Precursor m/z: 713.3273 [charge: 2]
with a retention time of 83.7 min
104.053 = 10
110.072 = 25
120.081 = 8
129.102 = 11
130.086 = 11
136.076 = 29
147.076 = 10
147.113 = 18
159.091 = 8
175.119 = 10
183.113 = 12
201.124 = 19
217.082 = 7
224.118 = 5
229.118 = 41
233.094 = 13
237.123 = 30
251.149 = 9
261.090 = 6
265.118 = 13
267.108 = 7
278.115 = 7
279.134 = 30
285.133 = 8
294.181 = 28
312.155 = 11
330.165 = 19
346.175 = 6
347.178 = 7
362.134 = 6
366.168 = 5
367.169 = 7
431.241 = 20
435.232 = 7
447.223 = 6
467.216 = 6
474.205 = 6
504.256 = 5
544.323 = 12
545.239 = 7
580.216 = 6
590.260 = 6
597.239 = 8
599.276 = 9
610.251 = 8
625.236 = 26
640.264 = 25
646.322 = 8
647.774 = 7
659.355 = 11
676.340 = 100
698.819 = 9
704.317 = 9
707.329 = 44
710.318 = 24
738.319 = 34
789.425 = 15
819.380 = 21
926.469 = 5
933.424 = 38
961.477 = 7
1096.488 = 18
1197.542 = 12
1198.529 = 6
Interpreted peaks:
  110.072 imm(H)
  120.081 imm(F)
  129.102 y1-H2O
  130.086 y1-NH3
  136.076 imm(Y)
  147.113 y1
  201.124 a2
  217.082 int(DT)
  229.118 b2
  237.123 int(TY-CO)
  251.149 int(LH)
  265.118 int(TY)
  278.115 int(YN)
  285.133 int(HF)
  294.181 y2
  312.155 b3-H2O
  330.165 b3
  431.241 y3
  467.216 y7++
  544.323 y4
  590.260 y9-H2O++
  599.276 y9++
  647.774 y10-H2O++
  659.355 y5
  704.317 prec-H2O++
  819.380 y6
  933.424 y7
  1096.488 y8
  1197.542 y9
Sequence: LDTYNC(+57.02)DLHFK
How sure: 50%
Not ruled out: IDTYNC(+57.02)DLHFK (50%)
The sequence fits with Ile and with Leu.
Observed mass: 1424.640 Da

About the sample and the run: The specimen is from Homo sapiens. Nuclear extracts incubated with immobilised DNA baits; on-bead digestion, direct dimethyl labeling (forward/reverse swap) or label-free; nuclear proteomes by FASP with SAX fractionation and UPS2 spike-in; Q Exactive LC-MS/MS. Recorded for this sample: material: peripheral blood mononuclear cell nuclear extract; treatment: none (nuclear proteome); extract: nuclear extract, FASP digest; method: label-free, SAX fractionation; fraction: SAX pH 6. The fragments were produced by HCD.